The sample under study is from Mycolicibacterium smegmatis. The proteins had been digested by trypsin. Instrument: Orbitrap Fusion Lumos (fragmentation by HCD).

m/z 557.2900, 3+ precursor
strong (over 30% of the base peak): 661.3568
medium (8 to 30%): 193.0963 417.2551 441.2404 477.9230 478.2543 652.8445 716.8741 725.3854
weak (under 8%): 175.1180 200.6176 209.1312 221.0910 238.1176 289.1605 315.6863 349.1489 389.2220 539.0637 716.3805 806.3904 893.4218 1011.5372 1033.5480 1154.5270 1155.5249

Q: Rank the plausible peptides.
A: GYQPGRFSFNVKGGR
Estimated confidence: 99%
Close rivals: none

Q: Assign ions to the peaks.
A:
661.3568 y_12^2
193.0963 a_2
725.3854 y_13^2
716.8741 y_13-NH3^2
441.2404 y_12^3
652.8445 y_12-NH3^2
417.2551 y_4
221.0910 b_2
289.1605 y_3
716.3805 y_13-H2O^2
806.3904 b_7
349.1489 b_3
209.1312 y_4^2
315.6863 y_6^2
200.6176 y_4-NH3^2
175.1180 y_1
893.4218 b_8
1011.5372 y_9
1155.5249 b_10+i
1154.5270 b_10
389.2220 y_7^2